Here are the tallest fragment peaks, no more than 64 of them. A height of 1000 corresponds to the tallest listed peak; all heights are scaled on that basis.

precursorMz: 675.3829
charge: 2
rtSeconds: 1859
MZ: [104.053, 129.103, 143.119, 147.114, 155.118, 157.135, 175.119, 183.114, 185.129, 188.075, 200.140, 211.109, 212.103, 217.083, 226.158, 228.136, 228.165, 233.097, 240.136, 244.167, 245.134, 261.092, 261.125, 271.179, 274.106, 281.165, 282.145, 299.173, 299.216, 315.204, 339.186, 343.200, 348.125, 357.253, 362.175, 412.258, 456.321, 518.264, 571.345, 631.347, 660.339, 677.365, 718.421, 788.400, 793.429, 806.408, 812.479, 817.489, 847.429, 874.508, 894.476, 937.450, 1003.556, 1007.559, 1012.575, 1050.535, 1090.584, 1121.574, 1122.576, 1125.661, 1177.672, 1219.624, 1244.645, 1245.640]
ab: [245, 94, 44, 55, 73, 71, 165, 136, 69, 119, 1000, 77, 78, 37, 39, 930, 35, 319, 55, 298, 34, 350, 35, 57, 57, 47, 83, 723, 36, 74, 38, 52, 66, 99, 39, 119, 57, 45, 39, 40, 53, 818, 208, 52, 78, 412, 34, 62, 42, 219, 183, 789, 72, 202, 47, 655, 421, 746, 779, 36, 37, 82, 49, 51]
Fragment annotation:
| m/z | ion |
|---|---|
| 175.119 | y1 +R |
| 793.429 | y7 |
| 894.476 | y8 +T |
| 1007.559 | y9 +L |
| 1177.672 | y11 +GI |
| 343.200 | b4 |
| 631.347 | y12-NH3^2 |
| 212.103 | b3-H2O |
| 315.204 | a4 |
Best match: ATGILTDAYGLVR
Certainty: 90%
Mods: none | Elemental formula: C60H100N16O19 | Mass error: +12.0 ppm | Explained intensity: 7% | Backbone bonds with an ion: 5 of 12 | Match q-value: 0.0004 | Organism: Acididesulfobacillus acetoxydans | Order not fixed by the main ion series: A1-T2, G3-I4, D7-V12
Likely co-fragmented peptide: MESEGVFDVLPK [z=2] - y1 147.114, y2 244.167, b2 261.092, b3 348.125, y3 357.253, y4 456.321, y6 718.421, y7 817.489, y8 874.508, y9 1003.556, y10 1090.584, y11 1219.624

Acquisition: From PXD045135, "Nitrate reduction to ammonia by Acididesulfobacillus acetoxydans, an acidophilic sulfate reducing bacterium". The sample was taken from Acididesulfobacillus acetoxydans. Recorded for this sample: strain: DSM 29876; material: cells; medium: anoxic basal medium with glycerol and yeast extract; time: mid-exponential phase; treatment: nitrate as electron acceptor (20 mM nitrate). The protein sample was treated with trypsin for digestion. Instrument: Orbitrap Exploris 480 (fragmentation by HCD).